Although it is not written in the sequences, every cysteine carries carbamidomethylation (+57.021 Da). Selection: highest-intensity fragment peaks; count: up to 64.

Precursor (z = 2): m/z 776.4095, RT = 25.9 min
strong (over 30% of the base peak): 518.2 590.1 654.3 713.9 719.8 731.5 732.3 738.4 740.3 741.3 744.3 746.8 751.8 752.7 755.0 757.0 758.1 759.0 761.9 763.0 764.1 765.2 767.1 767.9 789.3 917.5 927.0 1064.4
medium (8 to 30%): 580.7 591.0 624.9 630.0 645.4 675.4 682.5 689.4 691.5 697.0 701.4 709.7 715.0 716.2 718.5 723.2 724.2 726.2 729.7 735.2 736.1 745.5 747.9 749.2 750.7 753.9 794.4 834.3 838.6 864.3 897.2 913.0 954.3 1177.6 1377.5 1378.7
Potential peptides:
#1 STGEIFKAQSAGVTR - 99%
Mods: none | Chemical formula: C66H110N20O23 | Theoretical neutral mass: 1550.8053 Da | Intensity explained: 18% | Bond coverage: 7 of 14 | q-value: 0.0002 | Order taken from the database: S1-T2, G3-I5, S10-T14
Labelled peaks: y6+ 590.1 | y6+ isotope 591.0 | y13++ 682.5 | b14++ 689.4 | y7+ 718.5 | prec-H2O++ 767.1 | y8+ 789.3 | b8+ 834.3 | y9+ 917.5 | y10+ 1064.4 | y11+ or b12+ 1177.6 | b14+ 1377.5 | b14+ isotope 1378.7

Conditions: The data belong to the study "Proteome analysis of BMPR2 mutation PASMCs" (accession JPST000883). Sample organism: Mus musculus. Conditions of this sample: material: pulmonary artery smooth muscle cells; treatment: hypoxia. The sample was digested using trypsin. Tandem mass spectra were obtained on Orbitrap Fusion ETD. Fragment masses are of low resolution, good to about 0.5 m/z.